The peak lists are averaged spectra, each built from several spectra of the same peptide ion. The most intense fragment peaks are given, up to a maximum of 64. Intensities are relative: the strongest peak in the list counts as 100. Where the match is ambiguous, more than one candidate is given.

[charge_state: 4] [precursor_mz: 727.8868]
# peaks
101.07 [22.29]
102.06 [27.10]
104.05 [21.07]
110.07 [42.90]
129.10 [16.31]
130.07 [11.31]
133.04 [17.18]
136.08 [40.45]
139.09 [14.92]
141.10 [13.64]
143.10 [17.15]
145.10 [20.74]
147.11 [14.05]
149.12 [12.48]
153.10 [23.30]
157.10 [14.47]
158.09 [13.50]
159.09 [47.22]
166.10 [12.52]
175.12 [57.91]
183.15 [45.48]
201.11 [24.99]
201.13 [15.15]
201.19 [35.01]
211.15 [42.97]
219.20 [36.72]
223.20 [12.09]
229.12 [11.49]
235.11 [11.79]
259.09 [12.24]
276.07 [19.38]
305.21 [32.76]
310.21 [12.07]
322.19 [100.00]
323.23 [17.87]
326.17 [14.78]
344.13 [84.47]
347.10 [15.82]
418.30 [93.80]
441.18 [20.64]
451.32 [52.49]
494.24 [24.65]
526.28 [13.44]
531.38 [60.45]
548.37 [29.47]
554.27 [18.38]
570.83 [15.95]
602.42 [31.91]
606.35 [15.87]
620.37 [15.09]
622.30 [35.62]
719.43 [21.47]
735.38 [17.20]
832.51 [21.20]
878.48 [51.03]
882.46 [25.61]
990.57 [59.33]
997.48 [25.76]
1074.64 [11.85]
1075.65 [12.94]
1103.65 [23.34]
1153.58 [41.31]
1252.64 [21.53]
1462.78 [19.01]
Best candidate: [+304.2054]-IIAC[+57.0215]DLLPMDPIVGVDFLQGDFR (99%)
Modified residues: an iTRAQ 8-plex tag on the N-terminus and carbamidomethylation on C4
Formula: C125[13C]7H210N31[15N]O37S2
Share of listed intensity explained: 52%
Cleavages seen: 15 of 22
Protein's organism: Escherichia coli
Residues the ladder does not order: C4-L6, P8-D10, P11-I12, G14-V15, G20-D21
Peak identities: 175.12 y1, 322.19 y2, 494.24 y4, 622.30 y5, 735.38 y6, 882.46 y7, 997.48 y8, 1153.58 y10, 1252.64 y11, 1462.78 y13, 418.30 b1, 531.38 b2, 602.42 b3, 990.57 b6, 1103.65 b7, 158.09 y1-NH3, 1075.65 a7, 310.21 internal-PIV, 326.17 internal-DPI, 344.13 internal-PMD, 347.10 internal-AC[+57.0215]D, 441.18 internal-PMDP, 554.27 internal-PMDPI, 101.07 imm. Q, 104.05 imm. M, 133.04 imm. C(cam), 305.21 cleaved tag

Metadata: The sample originates from Escherichia coli. The fragments were produced by HCD.